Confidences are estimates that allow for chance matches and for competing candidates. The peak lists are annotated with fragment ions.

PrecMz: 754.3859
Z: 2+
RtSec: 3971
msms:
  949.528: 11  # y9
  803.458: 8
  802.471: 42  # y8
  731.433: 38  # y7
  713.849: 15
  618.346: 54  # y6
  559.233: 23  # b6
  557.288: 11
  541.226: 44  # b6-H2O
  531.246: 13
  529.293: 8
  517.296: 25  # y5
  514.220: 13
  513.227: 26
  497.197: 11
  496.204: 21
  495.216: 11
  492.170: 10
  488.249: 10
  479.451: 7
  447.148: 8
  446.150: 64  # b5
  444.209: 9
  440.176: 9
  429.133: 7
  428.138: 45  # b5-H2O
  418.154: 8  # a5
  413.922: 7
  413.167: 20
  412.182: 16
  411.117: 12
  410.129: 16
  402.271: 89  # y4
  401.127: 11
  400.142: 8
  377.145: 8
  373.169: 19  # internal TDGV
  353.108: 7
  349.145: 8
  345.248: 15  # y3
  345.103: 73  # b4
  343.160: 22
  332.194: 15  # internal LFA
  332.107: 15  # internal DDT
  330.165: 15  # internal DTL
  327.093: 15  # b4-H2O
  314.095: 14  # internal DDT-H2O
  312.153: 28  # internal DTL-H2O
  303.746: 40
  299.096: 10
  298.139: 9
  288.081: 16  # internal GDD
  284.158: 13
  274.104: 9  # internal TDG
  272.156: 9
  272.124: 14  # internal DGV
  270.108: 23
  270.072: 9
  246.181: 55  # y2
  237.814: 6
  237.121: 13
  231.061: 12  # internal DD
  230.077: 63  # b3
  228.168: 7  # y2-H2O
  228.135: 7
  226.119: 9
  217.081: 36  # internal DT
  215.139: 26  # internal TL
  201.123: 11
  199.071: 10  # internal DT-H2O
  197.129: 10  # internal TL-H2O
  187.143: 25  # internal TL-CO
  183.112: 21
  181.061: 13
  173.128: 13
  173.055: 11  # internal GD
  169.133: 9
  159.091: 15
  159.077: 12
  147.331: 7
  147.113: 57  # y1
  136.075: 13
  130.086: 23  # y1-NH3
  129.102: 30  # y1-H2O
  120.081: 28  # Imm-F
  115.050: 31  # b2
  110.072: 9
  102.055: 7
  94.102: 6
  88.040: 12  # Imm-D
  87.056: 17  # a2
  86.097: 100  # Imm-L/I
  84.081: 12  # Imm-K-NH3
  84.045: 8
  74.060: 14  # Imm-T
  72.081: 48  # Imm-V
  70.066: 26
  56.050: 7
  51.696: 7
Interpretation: GGDDTLFALTDGVVK
ID confidence: 0.99
Calculated monoisotopic mass: 1506.7566 Da; Precursor error: +0.4 ppm; Intensity explained: 66%; Cleavages seen: 13 of 14; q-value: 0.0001; Protein: Large ribosomal subunit protein bL27 (rpmA, A0A3F3GZM8); Location: 64-78; Taxon: Fructobacillus tropaeoli; Neutral mass: 1506.757 Da

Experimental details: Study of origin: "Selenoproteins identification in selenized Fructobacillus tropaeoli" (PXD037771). The origin of the sample is Fructobacillus tropaeoli. Recorded for this sample: strain: CRL 2034; material: cell-free extract; medium: MRSf; time: 24 h growth; extract: size-exclusion chromatography selenium peak fraction, trypsin digest. The protease here was trypsin. Peptides were fragmented with HCD and the spectra were recorded on Q Exactive HF.